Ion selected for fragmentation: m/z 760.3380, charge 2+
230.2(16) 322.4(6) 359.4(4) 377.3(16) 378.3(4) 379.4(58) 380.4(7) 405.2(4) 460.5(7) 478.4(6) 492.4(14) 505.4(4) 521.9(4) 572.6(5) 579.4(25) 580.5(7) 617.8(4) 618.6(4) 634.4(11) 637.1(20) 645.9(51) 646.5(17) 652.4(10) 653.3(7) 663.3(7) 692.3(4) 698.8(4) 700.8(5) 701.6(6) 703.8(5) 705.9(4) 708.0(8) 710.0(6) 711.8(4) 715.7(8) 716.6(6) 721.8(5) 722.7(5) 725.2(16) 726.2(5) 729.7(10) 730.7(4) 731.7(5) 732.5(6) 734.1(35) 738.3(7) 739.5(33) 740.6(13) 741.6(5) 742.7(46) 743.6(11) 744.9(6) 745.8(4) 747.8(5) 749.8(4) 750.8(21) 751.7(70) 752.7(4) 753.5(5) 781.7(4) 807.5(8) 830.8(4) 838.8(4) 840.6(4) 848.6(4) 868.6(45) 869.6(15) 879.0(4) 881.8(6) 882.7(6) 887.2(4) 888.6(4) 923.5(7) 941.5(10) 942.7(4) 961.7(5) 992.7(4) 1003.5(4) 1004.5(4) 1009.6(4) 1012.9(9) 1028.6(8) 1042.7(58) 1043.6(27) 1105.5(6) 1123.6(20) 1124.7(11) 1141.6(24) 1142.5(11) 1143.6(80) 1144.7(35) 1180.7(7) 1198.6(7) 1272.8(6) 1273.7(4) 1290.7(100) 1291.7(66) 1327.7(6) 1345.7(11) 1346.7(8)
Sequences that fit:
1) TQFTC(pam)EC(cam)SIGFR (90%)
Formula: C64H98N18O21S2 | Monoisotopic mass: 1518.6595 Da | Explained intensity: 70% | Cleavages seen: 11 of 11 | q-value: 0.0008 | Species: Homo sapiens
Ion assignments: 322.4 -> y2, 379.4 -> y3, 492.4 -> y4, 579.4 -> y5, 739.5 -> y6, 868.6 -> y7, 1042.7 -> y8, 521.9 -> y8++, 1143.6 -> y9, 1290.7 -> y10, 645.9 -> y10++, 710.0 -> y11++, 230.2 -> b2, 377.3 -> b3, 478.4 -> b4, 652.4 -> b5, 941.5 -> b7, 1028.6 -> b8, 1141.6 -> b9, 1198.6 -> b10, 1345.7 -> b11, 1272.8 -> y10-H2O, 637.1 -> y10-H2O++, 359.4 -> b3-H2O, 634.4 -> b5-H2O, 923.5 -> b7-H2O, 1123.6 -> b9-H2O, 1180.7 -> b10-H2O, 1327.7 -> b11-H2O, 751.7 -> precursor-H2O++, 378.3 -> b3 isotope, 380.4 -> y3 isotope, 580.5 -> y5 isotope, 740.6 -> y6 isotope, 869.6 -> y7 isotope, 942.7 -> b7 isotope, 1043.6 -> y8 isotope, 1124.7 -> b9-H2O isotope, 1142.5 -> b9 isotope, 1144.7 -> y9 isotope, 1291.7 -> y10 isotope, 1346.7 -> b11 isotope

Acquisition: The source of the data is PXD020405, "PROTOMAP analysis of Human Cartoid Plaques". The sample was obtained from Homo sapiens. Sample details: material: carotid atherosclerotic plaque tissue; clinical group: carotid atherosclerosis; method: SDS-PAGE in-gel tryptic digest, label-free LC-MS/MS; fraction: gel band 3. Enzyme: trypsin. Fragmentation: CID. Fragment m/z values are accurate only to about 0.5.